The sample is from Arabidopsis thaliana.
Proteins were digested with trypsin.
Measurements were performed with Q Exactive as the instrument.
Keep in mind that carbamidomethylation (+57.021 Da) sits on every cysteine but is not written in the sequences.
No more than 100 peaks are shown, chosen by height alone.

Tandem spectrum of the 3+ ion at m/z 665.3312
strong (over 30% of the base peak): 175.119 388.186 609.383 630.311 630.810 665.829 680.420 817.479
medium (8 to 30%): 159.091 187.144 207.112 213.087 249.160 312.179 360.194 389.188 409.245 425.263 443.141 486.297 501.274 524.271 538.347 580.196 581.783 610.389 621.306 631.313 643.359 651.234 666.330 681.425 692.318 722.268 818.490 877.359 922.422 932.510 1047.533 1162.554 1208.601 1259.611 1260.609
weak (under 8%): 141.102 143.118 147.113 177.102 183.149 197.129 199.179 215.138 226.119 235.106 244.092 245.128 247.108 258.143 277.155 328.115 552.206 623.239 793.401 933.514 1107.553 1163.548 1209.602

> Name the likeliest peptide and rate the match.
[-17.0265]-QYILYAPDDDHAALLHR [99%]

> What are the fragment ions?
630.311,y11²⁺
680.420,y6
388.186,b3
630.810,y11²⁺+i
609.383,y5
175.119,y1
817.479,y7
443.141,int. PDDD
681.425,y6+i
1259.611,y11
631.313,y11²⁺+2i
360.194,a3
538.347,y4
425.263,y3
249.160,int. YI-CO
651.234,int. PDDDHA
932.510,y8
312.179,y2
1162.554,y10
207.112,int. YA-CO
409.245,y7²⁺
621.306,y11-H2O²⁺
610.389,y5+i
1047.533,y9
524.271,y9²⁺
580.196,int. PDDDH
581.783,y10²⁺
501.274,b4
389.188,b3+i
213.087,int. PD
1260.609,y11+i
328.115,int. PDD
1163.548,y10+i
235.106,int. YA
247.108,a2
933.514,y8+i
277.155,int. YI

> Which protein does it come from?
Protein SHOOT GRAVITROPISM 6 (SGR6, F4IP13), residues 655 to 671 (other genes whose proteins hold it: 2).

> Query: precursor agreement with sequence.
m/z calculated: 665.3304. Resulting error: +1.2 ppm.